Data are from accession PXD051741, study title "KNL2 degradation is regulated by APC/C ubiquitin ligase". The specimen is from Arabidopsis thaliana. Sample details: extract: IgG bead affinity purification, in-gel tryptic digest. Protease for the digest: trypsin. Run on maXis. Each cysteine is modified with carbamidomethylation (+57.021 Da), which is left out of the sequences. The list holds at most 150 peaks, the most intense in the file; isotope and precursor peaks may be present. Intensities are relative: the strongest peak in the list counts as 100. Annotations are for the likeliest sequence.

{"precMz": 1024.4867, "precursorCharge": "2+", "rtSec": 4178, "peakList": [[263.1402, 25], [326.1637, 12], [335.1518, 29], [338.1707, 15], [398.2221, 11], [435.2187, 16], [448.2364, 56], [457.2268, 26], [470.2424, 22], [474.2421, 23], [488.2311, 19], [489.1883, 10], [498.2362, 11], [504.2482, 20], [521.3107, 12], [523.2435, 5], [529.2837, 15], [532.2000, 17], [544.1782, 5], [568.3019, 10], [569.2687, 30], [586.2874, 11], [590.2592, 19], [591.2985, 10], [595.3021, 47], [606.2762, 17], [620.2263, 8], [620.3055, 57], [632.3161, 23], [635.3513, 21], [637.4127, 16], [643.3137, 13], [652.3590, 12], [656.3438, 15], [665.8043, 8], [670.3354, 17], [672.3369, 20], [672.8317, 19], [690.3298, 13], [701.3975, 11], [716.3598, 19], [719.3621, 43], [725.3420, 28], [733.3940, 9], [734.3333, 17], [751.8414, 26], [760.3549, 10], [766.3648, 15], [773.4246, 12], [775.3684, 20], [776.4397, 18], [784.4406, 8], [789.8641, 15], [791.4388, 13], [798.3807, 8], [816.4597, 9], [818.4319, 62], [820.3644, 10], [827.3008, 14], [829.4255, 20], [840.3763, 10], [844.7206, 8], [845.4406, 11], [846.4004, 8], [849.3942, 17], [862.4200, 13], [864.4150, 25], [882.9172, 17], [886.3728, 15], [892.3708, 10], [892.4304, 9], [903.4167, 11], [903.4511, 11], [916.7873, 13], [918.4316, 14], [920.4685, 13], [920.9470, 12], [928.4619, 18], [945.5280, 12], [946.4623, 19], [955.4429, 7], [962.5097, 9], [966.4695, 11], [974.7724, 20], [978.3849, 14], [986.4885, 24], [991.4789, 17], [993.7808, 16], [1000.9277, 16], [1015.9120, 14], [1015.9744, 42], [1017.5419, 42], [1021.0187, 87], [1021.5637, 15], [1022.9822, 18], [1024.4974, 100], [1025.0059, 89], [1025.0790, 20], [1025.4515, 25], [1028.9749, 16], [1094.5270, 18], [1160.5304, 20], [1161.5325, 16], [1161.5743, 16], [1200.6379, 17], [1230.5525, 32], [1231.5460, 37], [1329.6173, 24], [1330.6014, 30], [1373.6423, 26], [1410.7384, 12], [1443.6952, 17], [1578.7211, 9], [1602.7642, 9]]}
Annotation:
- y2 +CR, 335.1518
- y3 +I, 448.2364
- y4 +F, 595.3021
- y7 +DYL, 986.4885
- y9 +ED, 1230.5525
- y10 +V, 1329.6173
- b2 +VY, 263.1402
- b5 +VDE, 606.2762
- b6 +L, 719.3621
- b7 +V, 818.4319
- p-NH3^2, 1015.9744
- p^2, 1024.4974
- p^2 M+1, 1025.0059
- y9 M+1, 1231.5460
Interpretation: VYVDELVEDDYLFICR - firm, 99%
Modified residues: only the fixed ones; Formula: C93H138N20O30S; Monoisotopic mass: 2046.9608 Da; Error: -1.0 ppm; Share of listed intensity explained: 28%; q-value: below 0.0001; Precursor neutral mass: 2046.959 Da; Residues whose order the peaks leave open: V1-Y2, V3-E5, E8-D9, D10-L12, C15-R16